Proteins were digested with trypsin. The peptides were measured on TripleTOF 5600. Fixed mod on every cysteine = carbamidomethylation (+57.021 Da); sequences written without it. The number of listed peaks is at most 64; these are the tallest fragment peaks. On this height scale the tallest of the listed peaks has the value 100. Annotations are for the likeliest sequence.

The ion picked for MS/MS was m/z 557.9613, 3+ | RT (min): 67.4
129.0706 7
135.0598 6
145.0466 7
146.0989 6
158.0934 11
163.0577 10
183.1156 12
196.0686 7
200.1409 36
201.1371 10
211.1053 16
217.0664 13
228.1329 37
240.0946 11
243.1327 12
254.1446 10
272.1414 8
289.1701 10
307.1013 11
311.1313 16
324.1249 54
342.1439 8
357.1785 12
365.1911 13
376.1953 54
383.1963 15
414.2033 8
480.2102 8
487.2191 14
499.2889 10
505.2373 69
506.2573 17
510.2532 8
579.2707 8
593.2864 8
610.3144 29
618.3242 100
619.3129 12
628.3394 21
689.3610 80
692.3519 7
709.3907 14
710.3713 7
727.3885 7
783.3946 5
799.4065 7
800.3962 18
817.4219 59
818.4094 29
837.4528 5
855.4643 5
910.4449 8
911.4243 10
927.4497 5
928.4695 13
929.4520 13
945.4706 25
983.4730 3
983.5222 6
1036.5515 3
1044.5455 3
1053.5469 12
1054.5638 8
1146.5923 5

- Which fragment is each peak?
  158.0934 -> y1-NH3, 200.1409 -> a2, 211.1053 -> b2-NH3, 228.1329 -> b2, 243.1327 -> int LE, 357.1785 -> b3, 376.1953 -> y3, 414.2033 -> b4, 487.2191 -> y4-H2O, 505.2373 -> y4, 510.2532 -> b5-NH3, 610.3144 -> b6-H2O, 618.3242 -> y5, 628.3394 -> b6, 689.3610 -> y6, 709.3907 -> b7-H2O, 710.3713 -> b7-NH3, 727.3885 -> b7, 799.4065 -> y7-H2O, 800.3962 -> y7-NH3, 817.4219 -> y7, 837.4528 -> b8-H2O, 855.4643 -> b8, 927.4497 -> y8-H2O, 945.4706 -> y8, 983.5222 -> b9, 1036.5515 -> b10-H2O, 1044.5455 -> y9, 1054.5638 -> b10

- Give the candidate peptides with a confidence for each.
  NLEGLTVQQALESNR - 0.99

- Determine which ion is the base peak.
  m/z 618.3242 is due to y5, that is, the last 5 residues (LESNR), charge 1+.

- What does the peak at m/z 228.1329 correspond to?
  m/z 228.1329 is due to b2, that is, the first 2 residues (NL), charge 1+.

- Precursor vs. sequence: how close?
  m/z calculated: 557.9602. Resulting error: +2.0 ppm.

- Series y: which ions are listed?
  y3, y4, y5, y6, y7, y8 and y9.